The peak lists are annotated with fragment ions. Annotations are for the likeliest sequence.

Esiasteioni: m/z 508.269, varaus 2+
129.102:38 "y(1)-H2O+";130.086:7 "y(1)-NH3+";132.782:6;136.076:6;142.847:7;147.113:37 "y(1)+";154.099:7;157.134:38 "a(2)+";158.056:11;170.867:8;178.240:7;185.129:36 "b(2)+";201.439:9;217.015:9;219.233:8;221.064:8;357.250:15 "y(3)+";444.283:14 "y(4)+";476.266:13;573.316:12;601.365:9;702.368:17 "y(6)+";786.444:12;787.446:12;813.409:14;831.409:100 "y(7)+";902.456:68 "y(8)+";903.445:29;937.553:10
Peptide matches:
1. LAEEESPIK - 98%
PTMs: none | Elemental formula: C44H74N10O17 | Calculated mass: 1014.5233 Da | Share of listed intensity explained: 65% | Cleavages seen: 6 of 8 | Protein match: Protein disulfide-isomerase (LOC113501048, A0A7E5WAY7) | Protein positions: 70-78 | Taxon: Trichoplusia ni | Order not fixed by the main ion series: P7-I8

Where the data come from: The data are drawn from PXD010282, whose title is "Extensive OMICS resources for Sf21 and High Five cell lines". Species listed for the study: Spodoptera frugiperda and Trichoplusia ni. Conditions of this sample: strain: High Five; material: cells; extract: tryptic peptides, high pH reversed-phase prefractionated; method: MaxQuant Andromeda peak list, HCD FTMS. Proteins were cut into peptides with trypsin. Multiply charged fragments may be listed at their singly charged m/z, since the data were charge-deconvoluted.